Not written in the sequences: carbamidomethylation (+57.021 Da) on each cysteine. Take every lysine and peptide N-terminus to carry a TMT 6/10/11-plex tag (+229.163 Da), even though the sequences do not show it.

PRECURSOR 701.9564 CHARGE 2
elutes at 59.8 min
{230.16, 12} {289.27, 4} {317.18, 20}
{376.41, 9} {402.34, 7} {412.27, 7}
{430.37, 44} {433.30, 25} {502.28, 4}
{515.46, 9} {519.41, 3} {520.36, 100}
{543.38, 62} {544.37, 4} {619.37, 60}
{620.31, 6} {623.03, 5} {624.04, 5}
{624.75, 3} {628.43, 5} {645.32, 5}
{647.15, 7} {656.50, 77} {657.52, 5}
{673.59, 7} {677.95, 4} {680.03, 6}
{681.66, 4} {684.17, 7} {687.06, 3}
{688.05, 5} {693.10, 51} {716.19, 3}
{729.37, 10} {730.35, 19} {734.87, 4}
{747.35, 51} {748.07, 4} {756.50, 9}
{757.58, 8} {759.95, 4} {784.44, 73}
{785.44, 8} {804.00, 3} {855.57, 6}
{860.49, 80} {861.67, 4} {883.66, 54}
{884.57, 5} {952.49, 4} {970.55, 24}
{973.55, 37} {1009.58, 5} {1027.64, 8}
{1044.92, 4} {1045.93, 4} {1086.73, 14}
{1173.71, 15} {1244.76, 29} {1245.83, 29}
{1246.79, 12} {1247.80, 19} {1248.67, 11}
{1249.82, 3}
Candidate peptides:
1. SLLLQVSGK (confidence 99%)
Modified residues: only the fixed ones
Molecular formula: C58[13C]8H117N13[15N]2O17
Calculated monoisotopic mass: 1401.8961 Da
Error: +1.5 ppm
Explained intensity: 80%
Cleavages seen: 8 of 8
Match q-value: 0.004
Protein: Protein 4.2 (Epb42, P49222)
Species: Mus musculus
Peak labels:
- y1+, 376.41
- y2+, 433.30
- y3+, 520.36
- y4+, 619.37
- y5+, 747.35
- y6+, 860.49
- y7+, 973.55
- y8+, 1086.73
- b1+, 317.18
- b2+, 430.37
- b3+, 543.38
- b4+, 656.50
- b5+, 784.44
- b6+, 883.66
- b7+, 970.55
- b8+, 1027.64
- y3-H2O+, 502.28
- y5-H2O+, 729.37
- y5-NH3+, 730.35
- b2-H2O+, 412.27
- b7-H2O+, 952.49
- b8-H2O+, 1009.58
- a1+, 289.27
- a2+, 402.34
- a3+, 515.46
- a4+, 628.43
- a5+, 756.50
- a6+, 855.57
- prec-H2O++, 693.10
- b3+ 13C, 544.37
- y4+ 13C, 620.31
- b4+ 13C, 657.52
- b5+ 13C, 785.44
- y6+ 13C, 861.67
- b6+ 13C, 884.57

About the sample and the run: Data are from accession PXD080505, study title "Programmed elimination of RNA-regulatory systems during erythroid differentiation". The study covers Homo sapiens and Mus musculus. The sample: material: sorted blood reticulocytes; method: TMT multiplexed, SPS-MS3 with FAIMS; fraction: BPRP fraction 12. Proteolysis was carried out with trypsin. Precursor fragmentation: CID. The fragment scans are low resolution (about ±0.5 m/z).